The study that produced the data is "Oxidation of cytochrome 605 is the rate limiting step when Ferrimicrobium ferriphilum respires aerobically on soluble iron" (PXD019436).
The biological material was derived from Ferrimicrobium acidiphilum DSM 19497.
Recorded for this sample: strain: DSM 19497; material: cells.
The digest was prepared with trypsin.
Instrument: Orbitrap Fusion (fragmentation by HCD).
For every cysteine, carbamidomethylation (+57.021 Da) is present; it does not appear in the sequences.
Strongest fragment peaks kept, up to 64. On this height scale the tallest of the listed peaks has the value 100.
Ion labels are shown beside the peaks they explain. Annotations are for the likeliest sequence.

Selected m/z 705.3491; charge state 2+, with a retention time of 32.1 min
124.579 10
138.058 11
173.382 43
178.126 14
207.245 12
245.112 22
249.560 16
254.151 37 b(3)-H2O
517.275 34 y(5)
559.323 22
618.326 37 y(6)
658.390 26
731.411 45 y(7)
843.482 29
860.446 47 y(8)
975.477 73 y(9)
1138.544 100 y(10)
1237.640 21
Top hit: ATVYDEITGGVER
Certainty: 0.99
Modifications: none; Formula: C60H96N16O23; Bond coverage: 6 of 12; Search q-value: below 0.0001; Protein: Energy-dependent translational throttle protein EttA (ettA, A0A0D8FU70); Taxon: Ferrimicrobium acidiphilum; Peptide ends: one end was not made by the enzyme